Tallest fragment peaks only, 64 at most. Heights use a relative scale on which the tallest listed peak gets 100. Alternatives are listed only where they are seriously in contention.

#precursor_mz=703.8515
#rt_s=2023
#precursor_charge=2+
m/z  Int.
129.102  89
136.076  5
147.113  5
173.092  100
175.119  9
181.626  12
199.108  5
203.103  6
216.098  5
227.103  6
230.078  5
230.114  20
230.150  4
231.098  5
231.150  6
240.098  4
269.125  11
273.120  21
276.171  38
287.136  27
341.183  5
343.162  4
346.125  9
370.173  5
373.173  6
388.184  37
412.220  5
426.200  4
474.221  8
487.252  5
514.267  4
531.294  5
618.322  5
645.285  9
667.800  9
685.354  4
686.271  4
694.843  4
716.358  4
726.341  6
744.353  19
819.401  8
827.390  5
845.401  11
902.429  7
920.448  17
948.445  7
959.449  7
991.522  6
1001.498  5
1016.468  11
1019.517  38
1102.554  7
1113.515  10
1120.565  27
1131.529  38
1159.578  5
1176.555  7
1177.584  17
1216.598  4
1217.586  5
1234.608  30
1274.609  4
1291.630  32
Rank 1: FKPSASTSNVTGGGP
ID confidence: 0.98
Modifications: none
Monoisotopic mass: 1405.6838 Da
Error: +3.3 ppm
Intensity explained: 64%
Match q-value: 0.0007
Precursor neutral mass: 1405.688 Da
Cleavage: one end was not made by the enzyme
What each peak is:
mz,ion
173.092,y2
216.098,TGG internal
230.114,y3
269.125,y4-H2O
273.120,TGGG internal
276.171,b2
287.136,y4
343.162,PSAS internal
370.173,y5-H2O
388.184,y5
487.252,y6
514.267,b5-NH3
531.294,b5
618.322,b6
694.843,p-H2O++
920.448,b9
991.522,a10
1001.498,b10-H2O
1016.468,y12-H2O
1019.517,b10
1102.554,b11-H2O
1113.515,y13-H2O
1120.565,b11
1131.529,y13
1159.578,b12-H2O
1177.584,b12
1216.598,b13-H2O
1217.586,b13-NH3
1234.608,b13
1274.609,b14-NH3
1291.630,b14

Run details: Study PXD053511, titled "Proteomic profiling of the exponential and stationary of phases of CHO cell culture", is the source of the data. Organism: Cricetulus griseus. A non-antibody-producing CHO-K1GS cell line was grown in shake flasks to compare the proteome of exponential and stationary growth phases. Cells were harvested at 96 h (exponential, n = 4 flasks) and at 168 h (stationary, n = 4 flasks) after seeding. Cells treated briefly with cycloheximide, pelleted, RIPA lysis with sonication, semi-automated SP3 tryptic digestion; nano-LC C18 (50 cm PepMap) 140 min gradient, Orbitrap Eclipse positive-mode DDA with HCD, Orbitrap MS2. Sample details: strain: CHO-K1GS (non-antibody producing); material: cell pellet; medium: CD FortiCHO with 4 mM L-glutamine; treatment: cycloheximide before harvest; dose: 100 µg/ml for 5 min; time: 96 h (exponential phase). The sample was digested using trypsin. The spectra come from Orbitrap Eclipse, and fragmentation was by HCD.